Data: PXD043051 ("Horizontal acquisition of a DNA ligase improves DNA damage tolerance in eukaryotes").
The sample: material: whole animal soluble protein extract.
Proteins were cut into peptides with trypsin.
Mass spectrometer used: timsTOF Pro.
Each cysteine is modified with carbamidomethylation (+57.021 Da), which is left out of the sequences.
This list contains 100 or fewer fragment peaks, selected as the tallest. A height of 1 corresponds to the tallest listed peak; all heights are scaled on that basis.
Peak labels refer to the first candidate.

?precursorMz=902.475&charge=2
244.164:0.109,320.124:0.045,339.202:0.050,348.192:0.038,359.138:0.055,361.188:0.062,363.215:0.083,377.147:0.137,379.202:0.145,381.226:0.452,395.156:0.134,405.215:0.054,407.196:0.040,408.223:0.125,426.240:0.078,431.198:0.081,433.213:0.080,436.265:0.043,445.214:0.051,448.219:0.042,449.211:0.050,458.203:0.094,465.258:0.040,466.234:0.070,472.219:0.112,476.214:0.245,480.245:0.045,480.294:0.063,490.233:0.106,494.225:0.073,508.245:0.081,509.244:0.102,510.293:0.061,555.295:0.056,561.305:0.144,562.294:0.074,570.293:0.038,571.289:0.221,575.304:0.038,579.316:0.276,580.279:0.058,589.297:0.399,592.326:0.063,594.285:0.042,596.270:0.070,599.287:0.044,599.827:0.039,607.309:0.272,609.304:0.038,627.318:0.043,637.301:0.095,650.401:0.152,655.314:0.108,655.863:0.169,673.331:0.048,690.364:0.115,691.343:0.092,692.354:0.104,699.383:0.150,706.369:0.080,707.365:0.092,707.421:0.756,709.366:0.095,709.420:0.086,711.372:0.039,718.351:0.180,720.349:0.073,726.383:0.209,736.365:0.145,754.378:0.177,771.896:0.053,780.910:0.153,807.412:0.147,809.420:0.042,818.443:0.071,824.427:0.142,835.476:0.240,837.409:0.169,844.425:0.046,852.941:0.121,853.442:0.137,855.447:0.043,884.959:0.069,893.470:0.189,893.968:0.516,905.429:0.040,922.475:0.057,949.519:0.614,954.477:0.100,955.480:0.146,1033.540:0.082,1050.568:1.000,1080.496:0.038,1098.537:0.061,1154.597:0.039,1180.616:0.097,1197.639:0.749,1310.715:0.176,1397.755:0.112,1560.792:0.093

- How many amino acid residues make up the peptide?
  Residues: 17.

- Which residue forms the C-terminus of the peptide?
  K = lysine.

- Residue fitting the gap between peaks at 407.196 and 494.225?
  Measured gap 87.029 versus residue mass 87.032: a match to serine (S).

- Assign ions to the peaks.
  244.16,y(2) +PK
381.23,y(3) +H
480.29,y(4) +V
650.40,y(6) +GL
707.42,y(7) +G
835.48,y(8) +Q
949.52,y(9) +N
1050.57,y(10) +T
1197.64,y(11) +F
1310.72,y(12) +I
655.86,y(12)²⁺
1397.76,y(13) +S
699.38,y(13)²⁺
780.91,y(14)²⁺ +Y
824.43,y(15)²⁺ +S
852.94,y(16)²⁺ +G
407.20,b(4)
494.23,b(5) +S
607.31,b(6) +I
754.38,b(7) +F
1560.79,b(15)
363.22,y(3)-H2O
818.44,y(8)-NH3
1033.54,y(10)-NH3
1180.62,y(11)-NH3
844.43,y(16)-NH3²⁺
476.21,b(5)-H2O
589.30,b(6)-H2O
736.37,b(7)-H2O
837.41,b(8)-H2O
1080.50,b(10)-NH3
771.90,b(15)-H2O²⁺
579.32,a(6)
726.38,a(7)
893.47,parent-H2O²⁺
893.97,parent-NH3²⁺
348.19,internal SIF
395.16,internal GSYS
853.44,y(16)²⁺ M+1

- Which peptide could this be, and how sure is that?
  VGSYSIFTNQGGLVHPK - 99%

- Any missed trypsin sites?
  No.

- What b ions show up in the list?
  b4, b5, b6, b7 and b15.

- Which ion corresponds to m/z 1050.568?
  The ion y(10) accounts for m/z 1050.568: the last 10 residues (TNQGGLVHPK), charge 1+.